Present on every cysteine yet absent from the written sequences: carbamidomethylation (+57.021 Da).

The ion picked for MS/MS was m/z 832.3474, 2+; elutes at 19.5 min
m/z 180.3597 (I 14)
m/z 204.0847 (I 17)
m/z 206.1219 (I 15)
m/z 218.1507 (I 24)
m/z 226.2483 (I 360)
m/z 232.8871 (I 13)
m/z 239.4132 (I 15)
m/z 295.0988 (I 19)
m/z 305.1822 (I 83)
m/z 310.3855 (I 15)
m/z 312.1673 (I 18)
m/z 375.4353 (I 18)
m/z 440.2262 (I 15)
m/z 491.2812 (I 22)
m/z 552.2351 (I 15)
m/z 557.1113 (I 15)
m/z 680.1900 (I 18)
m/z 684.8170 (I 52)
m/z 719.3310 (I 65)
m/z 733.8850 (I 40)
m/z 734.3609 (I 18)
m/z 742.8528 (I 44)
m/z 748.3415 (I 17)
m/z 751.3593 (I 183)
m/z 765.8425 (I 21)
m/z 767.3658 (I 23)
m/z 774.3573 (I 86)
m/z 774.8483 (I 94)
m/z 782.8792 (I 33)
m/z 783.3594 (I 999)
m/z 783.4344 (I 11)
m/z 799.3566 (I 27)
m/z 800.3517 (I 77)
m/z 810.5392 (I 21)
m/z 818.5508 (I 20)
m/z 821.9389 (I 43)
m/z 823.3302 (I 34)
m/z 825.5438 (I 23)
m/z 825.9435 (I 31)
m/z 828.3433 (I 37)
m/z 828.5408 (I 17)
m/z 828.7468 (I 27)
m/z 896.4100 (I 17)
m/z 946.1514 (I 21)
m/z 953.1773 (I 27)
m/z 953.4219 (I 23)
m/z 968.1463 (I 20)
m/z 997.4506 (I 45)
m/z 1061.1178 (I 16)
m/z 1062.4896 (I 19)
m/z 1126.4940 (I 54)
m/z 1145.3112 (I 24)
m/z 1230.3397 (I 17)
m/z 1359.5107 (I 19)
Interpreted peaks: 218.1507 (y(2) +AK); 305.1822 (y(3) +S); 491.2812 (y(5) +SV); 767.3658 (y(7) +M[Oxidation]E); 896.4100 (y(8) +E); 997.4506 (y(9) +T); 1126.4940 (y(10) +E); 684.8170 (y(12) 2+ +NK); 1359.5107 (b(12)); 1062.4896 (y(10)-CH4SO); 719.3310 (y(13)-H3PO4 2+); 440.2262 (b(5)-H3PO4); 799.3566 (b(8)-H3PO4); 783.3594 (prec-H3PO4 2+); 800.3517 (prec-CH4SO 2+); 823.3302 (prec-H2O 2+)
Peptide call: AGS[Phospho]NKETEM[Oxidation]ESVSAK
Assignment confidence: 0.99
Formula: C62H107N18O31PS; Mass error: -0.3 ppm; Explained intensity: 52%; Backbone bonds with an ion: 8 of 14; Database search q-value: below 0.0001; Order not fixed by the main ion series: A1-S3, N4-K5, M9-E10, S11-V12, A14-K15

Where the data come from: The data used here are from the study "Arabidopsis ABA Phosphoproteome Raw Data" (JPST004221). The sample derives from Arabidopsis thaliana. Conditions of this sample: strain: Col-0; genotype: wild type; material: root; treatment: abscisic acid (ABA); dose: 50 µM; time: 0 min; extract: phosphopeptide enrichment (HAMMOC). enzyme=trypsin. Instrument = Q Exactive; fragmentation = HCD.